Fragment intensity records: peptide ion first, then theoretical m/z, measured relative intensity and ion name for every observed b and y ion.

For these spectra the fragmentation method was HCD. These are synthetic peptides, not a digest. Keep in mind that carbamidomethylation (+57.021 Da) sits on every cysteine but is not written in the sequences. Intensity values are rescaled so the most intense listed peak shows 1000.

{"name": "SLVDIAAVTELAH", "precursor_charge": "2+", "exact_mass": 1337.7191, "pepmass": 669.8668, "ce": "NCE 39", "peaks": [
  {"productMz": 156.08, "rel": 630, "ion": "y1"},
  {"productMz": 201.12, "rel": 1000, "ion": "b2"},
  {"productMz": 227.11, "rel": 380, "ion": "y2"},
  {"productMz": 300.19, "rel": 110, "ion": "b3"},
  {"productMz": 340.20, "rel": 170, "ion": "y3"},
  {"productMz": 415.22, "rel": 290, "ion": "b4"},
  {"productMz": 469.24, "rel": 80, "ion": "y4"},
  {"productMz": 528.30, "rel": 10, "ion": "b5"},
  {"productMz": 570.29, "rel": 150, "ion": "y5"},
  {"productMz": 669.36, "rel": 70, "ion": "y6"},
  {"productMz": 670.38, "rel": 30, "ion": "b7"},
  {"productMz": 740.39, "rel": 90, "ion": "y7"},
  {"productMz": 811.43, "rel": 100, "ion": "y8"},
  {"productMz": 924.51, "rel": 20, "ion": "y9"},
  {"productMz": 1039.54, "rel": 30, "ion": "y10"},
  {"productMz": 1138.61, "rel": 10, "ion": "y11"}
]}

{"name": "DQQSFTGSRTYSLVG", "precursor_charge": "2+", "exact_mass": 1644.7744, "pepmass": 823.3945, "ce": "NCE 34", "peaks": [
  {"productMz": 175.11, "rel": 340, "ion": "y2"},
  {"productMz": 244.09, "rel": 1000, "ion": "b2"},
  {"productMz": 372.15, "rel": 380, "ion": "b3"},
  {"productMz": 459.18, "rel": 150, "ion": "b4"},
  {"productMz": 736.34, "rel": 70, "ion": "b13^2"},
  {"productMz": 795.44, "rel": 60, "ion": "y7"},
  {"productMz": 939.49, "rel": 440, "ion": "y9"},
  {"productMz": 1007.45, "rel": 70, "ion": "b9"},
  {"productMz": 1040.54, "rel": 630, "ion": "y10"},
  {"productMz": 1108.50, "rel": 60, "ion": "b10"},
  {"productMz": 1187.61, "rel": 400, "ion": "y11"},
  {"productMz": 1271.57, "rel": 80, "ion": "b11"},
  {"productMz": 1274.64, "rel": 600, "ion": "y12"},
  {"productMz": 1358.60, "rel": 260, "ion": "b12"},
  {"productMz": 1402.70, "rel": 210, "ion": "y13"},
  {"productMz": 1471.68, "rel": 170, "ion": "b13"}
]}

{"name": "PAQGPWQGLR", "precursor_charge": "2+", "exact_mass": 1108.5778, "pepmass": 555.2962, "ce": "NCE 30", "peaks": [
  {"productMz": 169.10, "rel": 310, "ion": "b2"},
  {"productMz": 175.12, "rel": 80, "ion": "y1"},
  {"productMz": 288.20, "rel": 20, "ion": "y2"},
  {"productMz": 297.16, "rel": 320, "ion": "b3"},
  {"productMz": 345.22, "rel": 190, "ion": "y3"},
  {"productMz": 354.18, "rel": 90, "ion": "b4"},
  {"productMz": 378.71, "rel": 70, "ion": "y6^2"},
  {"productMz": 407.22, "rel": 30, "ion": "y7^2"},
  {"productMz": 471.25, "rel": 90, "ion": "y8^2"},
  {"productMz": 473.28, "rel": 100, "ion": "y4"},
  {"productMz": 506.77, "rel": 20, "ion": "y9^2"},
  {"productMz": 659.36, "rel": 50, "ion": "y5"},
  {"productMz": 756.42, "rel": 400, "ion": "y6"},
  {"productMz": 765.37, "rel": 20, "ion": "b7"},
  {"productMz": 813.44, "rel": 1000, "ion": "y7"},
  {"productMz": 935.47, "rel": 20, "ion": "b9"},
  {"productMz": 941.50, "rel": 530, "ion": "y8"},
  {"productMz": 1012.53, "rel": 410, "ion": "y9"}
]}

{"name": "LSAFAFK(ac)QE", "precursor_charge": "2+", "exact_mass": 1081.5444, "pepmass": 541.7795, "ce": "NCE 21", "peaks": [
  {"productMz": 148.06, "rel": 370, "ion": "y1"},
  {"productMz": 201.12, "rel": 130, "ion": "b2"},
  {"productMz": 272.16, "rel": 110, "ion": "b3"},
  {"productMz": 276.12, "rel": 640, "ion": "y2"},
  {"productMz": 404.22, "rel": 200, "ion": "b7^2"},
  {"productMz": 419.23, "rel": 110, "ion": "b4"},
  {"productMz": 446.22, "rel": 1000, "ion": "y3"},
  {"productMz": 468.25, "rel": 80, "ion": "b8^2"},
  {"productMz": 490.27, "rel": 310, "ion": "b5"},
  {"productMz": 593.29, "rel": 530, "ion": "y4"},
  {"productMz": 637.33, "rel": 470, "ion": "b6"},
  {"productMz": 664.33, "rel": 340, "ion": "y5"},
  {"productMz": 807.44, "rel": 330, "ion": "b7"},
  {"productMz": 811.40, "rel": 90, "ion": "y6"},
  {"productMz": 882.44, "rel": 80, "ion": "y7"},
  {"productMz": 935.50, "rel": 130, "ion": "b8"}
]}

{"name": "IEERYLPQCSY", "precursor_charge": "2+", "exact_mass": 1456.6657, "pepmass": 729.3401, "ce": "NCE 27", "peaks": [
  {"productMz": 182.08, "rel": 160, "ion": "y1"},
  {"productMz": 243.13, "rel": 50, "ion": "b2"},
  {"productMz": 269.11, "rel": 160, "ion": "y2"},
  {"productMz": 429.14, "rel": 190, "ion": "y3"},
  {"productMz": 451.24, "rel": 40, "ion": "b7^2"},
  {"productMz": 515.27, "rel": 70, "ion": "b8^2"},
  {"productMz": 528.28, "rel": 50, "ion": "b4"},
  {"productMz": 595.29, "rel": 90, "ion": "b9^2"},
  {"productMz": 638.80, "rel": 190, "ion": "b10^2"},
  {"productMz": 654.26, "rel": 550, "ion": "y5"},
  {"productMz": 691.34, "rel": 120, "ion": "b5"},
  {"productMz": 804.43, "rel": 1000, "ion": "b6"},
  {"productMz": 901.48, "rel": 20, "ion": "b7"},
  {"productMz": 1029.54, "rel": 400, "ion": "b8"},
  {"productMz": 1189.57, "rel": 110, "ion": "b9"},
  {"productMz": 1215.55, "rel": 40, "ion": "y9"},
  {"productMz": 1276.60, "rel": 30, "ion": "b10"},
  {"productMz": 1344.59, "rel": 20, "ion": "y10"}
]}

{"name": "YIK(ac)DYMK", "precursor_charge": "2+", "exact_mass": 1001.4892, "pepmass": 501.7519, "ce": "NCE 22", "peaks": [
  {"productMz": 147.11, "rel": 70, "ion": "y1"},
  {"productMz": 277.15, "rel": 250, "ion": "b2"},
  {"productMz": 278.15, "rel": 40, "ion": "y2"},
  {"productMz": 420.22, "rel": 80, "ion": "y6^2"},
  {"productMz": 441.22, "rel": 50, "ion": "y3"},
  {"productMz": 447.26, "rel": 60, "ion": "b3"},
  {"productMz": 556.24, "rel": 100, "ion": "y4"},
  {"productMz": 562.29, "rel": 50, "ion": "b4"},
  {"productMz": 725.35, "rel": 30, "ion": "b5"},
  {"productMz": 726.35, "rel": 1000, "ion": "y5"},
  {"productMz": 839.43, "rel": 140, "ion": "y6"},
  {"productMz": 856.39, "rel": 30, "ion": "b6"}
]}

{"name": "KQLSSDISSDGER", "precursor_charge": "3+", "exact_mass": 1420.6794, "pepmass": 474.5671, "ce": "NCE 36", "peaks": [
  {"productMz": 175.12, "rel": 460, "ion": "y1"},
  {"productMz": 257.16, "rel": 70, "ion": "b2"},
  {"productMz": 361.18, "rel": 910, "ion": "y3"},
  {"productMz": 370.24, "rel": 100, "ion": "b3"},
  {"productMz": 457.28, "rel": 60, "ion": "b4"},
  {"productMz": 476.21, "rel": 350, "ion": "y4"},
  {"productMz": 544.31, "rel": 70, "ion": "b5"},
  {"productMz": 563.24, "rel": 620, "ion": "y5"},
  {"productMz": 624.29, "rel": 50, "ion": "b12^2"},
  {"productMz": 650.27, "rel": 900, "ion": "y6"},
  {"productMz": 659.34, "rel": 1000, "ion": "b6"},
  {"productMz": 772.42, "rel": 100, "ion": "b7"},
  {"productMz": 878.39, "rel": 50, "ion": "y8"}
]}

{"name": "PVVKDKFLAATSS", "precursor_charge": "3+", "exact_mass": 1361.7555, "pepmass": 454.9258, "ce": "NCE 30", "peaks": [
  {"productMz": 106.05, "rel": 1000, "ion": "y1"},
  {"productMz": 193.08, "rel": 620, "ion": "y2"},
  {"productMz": 197.13, "rel": 760, "ion": "b2"},
  {"productMz": 294.13, "rel": 20, "ion": "y3"},
  {"productMz": 296.20, "rel": 180, "ion": "b3"},
  {"productMz": 334.21, "rel": 40, "ion": "b6^2"},
  {"productMz": 407.74, "rel": 50, "ion": "b7^2"},
  {"productMz": 424.29, "rel": 30, "ion": "b4"},
  {"productMz": 464.29, "rel": 120, "ion": "b8^2"},
  {"productMz": 499.81, "rel": 260, "ion": "b9^2"},
  {"productMz": 535.32, "rel": 340, "ion": "b10^2"},
  {"productMz": 539.32, "rel": 50, "ion": "b5"},
  {"productMz": 585.85, "rel": 170, "ion": "b11^2"},
  {"productMz": 629.36, "rel": 50, "ion": "b12^2"},
  {"productMz": 667.41, "rel": 40, "ion": "b6"},
  {"productMz": 814.48, "rel": 60, "ion": "b7"},
  {"productMz": 927.57, "rel": 50, "ion": "b8"},
  {"productMz": 998.60, "rel": 30, "ion": "b9"}
]}

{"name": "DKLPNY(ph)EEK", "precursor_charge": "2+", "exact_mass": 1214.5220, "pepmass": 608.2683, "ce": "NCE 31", "peaks": [
  {"productMz": 147.11, "rel": 40, "ion": "y1"},
  {"productMz": 244.13, "rel": 220, "ion": "b2"},
  {"productMz": 276.16, "rel": 30, "ion": "y2"},
  {"productMz": 357.21, "rel": 250, "ion": "b3"},
  {"productMz": 430.17, "rel": 60, "ion": "y6^2"},
  {"productMz": 486.71, "rel": 30, "ion": "y7^2"},
  {"productMz": 550.75, "rel": 50, "ion": "y8^2"},
  {"productMz": 648.23, "rel": 30, "ion": "y4"},
  {"productMz": 762.27, "rel": 40, "ion": "y5"},
  {"productMz": 859.32, "rel": 1000, "ion": "y6"},
  {"productMz": 940.38, "rel": 20, "ion": "b7"},
  {"productMz": 972.41, "rel": 220, "ion": "y7"},
  {"productMz": 1069.42, "rel": 20, "ion": "b8"}
]}

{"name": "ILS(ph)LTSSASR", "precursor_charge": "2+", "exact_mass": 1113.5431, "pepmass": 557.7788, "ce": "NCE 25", "peaks": [
  {"productMz": 175.12, "rel": 30, "ion": "y1"},
  {"productMz": 227.18, "rel": 490, "ion": "b2"},
  {"productMz": 262.15, "rel": 50, "ion": "y2"},
  {"productMz": 333.19, "rel": 60, "ion": "y3"},
  {"productMz": 394.17, "rel": 160, "ion": "b3"},
  {"productMz": 420.22, "rel": 120, "ion": "y4"},
  {"productMz": 501.24, "rel": 230, "ion": "y9^2"},
  {"productMz": 507.25, "rel": 450, "ion": "y5"},
  {"productMz": 608.31, "rel": 740, "ion": "b5"},
  {"productMz": 721.38, "rel": 260, "ion": "y7"},
  {"productMz": 888.38, "rel": 1000, "ion": "y8"},
  {"productMz": 1001.47, "rel": 90, "ion": "y9"}
]}